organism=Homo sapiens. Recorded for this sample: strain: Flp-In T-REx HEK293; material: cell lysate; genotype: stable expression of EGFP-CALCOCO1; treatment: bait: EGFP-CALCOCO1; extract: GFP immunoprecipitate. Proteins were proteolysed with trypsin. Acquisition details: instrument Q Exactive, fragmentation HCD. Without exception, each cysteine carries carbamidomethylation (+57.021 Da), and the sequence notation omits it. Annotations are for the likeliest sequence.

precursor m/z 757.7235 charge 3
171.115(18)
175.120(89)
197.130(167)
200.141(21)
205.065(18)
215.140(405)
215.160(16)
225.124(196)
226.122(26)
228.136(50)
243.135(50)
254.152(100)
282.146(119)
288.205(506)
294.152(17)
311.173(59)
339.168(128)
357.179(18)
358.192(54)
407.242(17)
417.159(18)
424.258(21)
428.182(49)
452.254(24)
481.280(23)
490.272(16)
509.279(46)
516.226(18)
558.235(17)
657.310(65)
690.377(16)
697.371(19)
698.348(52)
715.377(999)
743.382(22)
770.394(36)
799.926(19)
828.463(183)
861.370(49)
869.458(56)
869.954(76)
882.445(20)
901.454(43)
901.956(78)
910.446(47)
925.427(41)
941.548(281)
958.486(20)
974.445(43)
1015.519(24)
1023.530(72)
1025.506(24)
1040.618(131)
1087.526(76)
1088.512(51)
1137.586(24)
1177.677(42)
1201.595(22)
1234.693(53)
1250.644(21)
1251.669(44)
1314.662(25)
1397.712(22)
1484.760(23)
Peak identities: 171.115: internal LG, 175.120: y1, 205.065: internal GM(ox), 215.140: a2, 225.124: b2-H2O, 226.122: internal PQ, 228.136: internal LGG, 243.135: b2, 282.146: b3-H2O, 288.205: y2, 339.168: b4-H2O, 357.179: b4, 358.192: y6 2+, 407.242: internal GHVL, 428.182: internal PQSD, 452.254: b5-H2O, 509.279: b6-H2O, 697.371: y6-H2O, 698.348: y6-NH3, 715.377: y6, 828.463: y7, 869.458: y16-CH4SO 2+, 869.954: y16-CH4SO 2+ isotope, 882.445: b17-H2O 2+, 901.454: y16 2+, 901.956: y16 2+ isotope, 941.548: y8, 1040.618: y9, 1177.677: y10, 1234.693: y11, 1484.760: y13
Call: ELGGLGM(ox)LSM(diox)GHVLIPQSDLR (fairly confident)
Modified residues: oxidation on M7 and dioxidation on M10 | Calculated monoisotopic mass: 2270.1399 Da | Share of listed intensity explained: 75% | Backbone bonds with an ion: 12 of 20 | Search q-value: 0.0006 | Protein match: Pre-mRNA-processing-splicing factor 8 (PRPF8, Q6P2Q9) | Protein positions: 1321-1341 | Species: Homo sapiens | Neutral mass: 2270.149 Da